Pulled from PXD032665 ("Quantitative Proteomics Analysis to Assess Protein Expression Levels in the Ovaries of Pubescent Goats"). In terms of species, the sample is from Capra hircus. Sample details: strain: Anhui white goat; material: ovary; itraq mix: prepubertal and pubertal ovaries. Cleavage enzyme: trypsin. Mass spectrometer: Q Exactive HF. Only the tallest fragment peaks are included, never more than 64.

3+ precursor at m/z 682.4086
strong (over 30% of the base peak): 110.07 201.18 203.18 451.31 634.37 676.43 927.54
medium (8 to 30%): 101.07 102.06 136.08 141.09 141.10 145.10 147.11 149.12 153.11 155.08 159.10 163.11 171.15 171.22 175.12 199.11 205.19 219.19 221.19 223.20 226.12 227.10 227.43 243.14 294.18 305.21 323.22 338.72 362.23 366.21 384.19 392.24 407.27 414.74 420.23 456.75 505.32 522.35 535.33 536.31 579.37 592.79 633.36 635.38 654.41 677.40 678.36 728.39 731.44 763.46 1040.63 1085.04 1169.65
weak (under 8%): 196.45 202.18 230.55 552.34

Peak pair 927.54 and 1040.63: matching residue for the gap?
The gap is 113.09, which matches leucine or isoleucine (L/I), residue mass 113.08.

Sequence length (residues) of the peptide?
Number of residues: 14.

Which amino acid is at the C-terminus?
Lysine (K)

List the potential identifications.
1. [+304.2054]-SLEPPVLELSPGAK[+304.2054] [99%]

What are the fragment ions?
634.37 = b3, 451.31 = y1, 676.43 = y4, 927.54 = b6, 305.21 = cleaved tag, 338.72 = y4 2+, 536.31 = int. PPVLE, 579.37 = y3, 102.06 = Imm-E, 763.46 = y5, 392.24 = b1, 1040.63 = b7, 226.12 = int. PGA, 294.18 = int. PPV, 407.27 = int. PPVL, 522.35 = y2, 552.34 = int. PVLEL